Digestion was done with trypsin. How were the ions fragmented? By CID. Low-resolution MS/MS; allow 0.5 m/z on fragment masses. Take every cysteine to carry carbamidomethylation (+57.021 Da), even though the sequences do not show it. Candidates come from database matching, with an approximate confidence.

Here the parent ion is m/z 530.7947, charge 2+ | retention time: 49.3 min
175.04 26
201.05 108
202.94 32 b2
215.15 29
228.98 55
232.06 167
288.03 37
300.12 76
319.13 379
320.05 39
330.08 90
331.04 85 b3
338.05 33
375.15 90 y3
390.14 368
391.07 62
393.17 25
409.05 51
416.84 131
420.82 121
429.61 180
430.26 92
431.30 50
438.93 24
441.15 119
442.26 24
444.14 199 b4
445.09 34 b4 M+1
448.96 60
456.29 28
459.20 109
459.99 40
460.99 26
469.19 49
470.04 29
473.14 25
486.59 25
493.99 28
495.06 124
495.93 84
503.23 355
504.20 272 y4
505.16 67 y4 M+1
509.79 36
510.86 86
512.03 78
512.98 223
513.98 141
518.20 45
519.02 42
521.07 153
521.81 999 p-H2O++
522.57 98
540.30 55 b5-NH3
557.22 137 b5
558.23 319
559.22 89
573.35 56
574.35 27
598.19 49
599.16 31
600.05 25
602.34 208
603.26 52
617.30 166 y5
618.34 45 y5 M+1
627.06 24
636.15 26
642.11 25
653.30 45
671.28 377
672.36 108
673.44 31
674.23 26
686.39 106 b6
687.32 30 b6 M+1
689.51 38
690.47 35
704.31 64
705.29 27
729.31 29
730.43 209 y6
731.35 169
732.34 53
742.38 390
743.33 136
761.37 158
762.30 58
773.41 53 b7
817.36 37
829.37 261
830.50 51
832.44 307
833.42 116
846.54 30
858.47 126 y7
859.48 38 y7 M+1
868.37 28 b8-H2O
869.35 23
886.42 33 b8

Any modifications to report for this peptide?
No modification to report.

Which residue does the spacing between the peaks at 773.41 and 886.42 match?
The interval measures 113.01 and matches leucine or isoleucine (L/I), residue mass 113.08.

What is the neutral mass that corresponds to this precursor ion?
That works out to 1059.575 Da: (m/z − 1.00728) × 2.

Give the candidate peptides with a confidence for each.
AMQLIESIR
Confidence: high
Also possible: none in contention

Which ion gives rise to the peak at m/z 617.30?
For m/z 617.30, the assignment is y5: the last 5 residues (IESIR), charge 1+.

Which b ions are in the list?
b2, b3, b4, b5, b6, b7 and b8.

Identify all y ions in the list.
y3, y4, y5, y6 and y7.